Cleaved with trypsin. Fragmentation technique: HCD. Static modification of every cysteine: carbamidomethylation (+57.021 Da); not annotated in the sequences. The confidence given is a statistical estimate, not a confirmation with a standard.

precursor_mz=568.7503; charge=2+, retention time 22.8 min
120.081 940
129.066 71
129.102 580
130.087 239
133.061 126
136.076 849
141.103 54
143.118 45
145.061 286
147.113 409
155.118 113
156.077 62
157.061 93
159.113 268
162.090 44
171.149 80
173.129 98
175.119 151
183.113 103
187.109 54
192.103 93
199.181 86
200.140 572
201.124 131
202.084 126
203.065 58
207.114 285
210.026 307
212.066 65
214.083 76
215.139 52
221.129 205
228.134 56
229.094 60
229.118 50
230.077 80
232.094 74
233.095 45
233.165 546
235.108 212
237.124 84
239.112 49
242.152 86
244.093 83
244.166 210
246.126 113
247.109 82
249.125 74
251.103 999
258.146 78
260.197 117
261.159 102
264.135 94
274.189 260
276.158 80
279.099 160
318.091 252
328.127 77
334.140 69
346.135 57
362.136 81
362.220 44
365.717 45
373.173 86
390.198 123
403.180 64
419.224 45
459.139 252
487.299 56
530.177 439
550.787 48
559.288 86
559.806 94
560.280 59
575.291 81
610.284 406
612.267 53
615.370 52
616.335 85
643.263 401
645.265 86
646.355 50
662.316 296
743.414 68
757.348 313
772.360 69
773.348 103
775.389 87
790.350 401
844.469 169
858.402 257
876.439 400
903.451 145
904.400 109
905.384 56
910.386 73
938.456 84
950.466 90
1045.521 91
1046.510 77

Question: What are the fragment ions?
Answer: Imm-F = 120.081 | y1-H2O = 129.102 | y1-NH3 = 130.087 | Imm-Y = 136.076 | y1 = 147.113 | a2 = 251.103 | y2-H2O = 258.146 | y2 = 276.158 | b2 = 279.099 | b3-H2O = 362.136 | y3-NH3 = 373.173 | y3 = 390.198 | y5 = 610.284 | y6 = 757.348 | y7 = 858.402

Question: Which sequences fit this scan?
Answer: DYTFGYNEK
Conf.: high

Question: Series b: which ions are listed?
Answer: b2.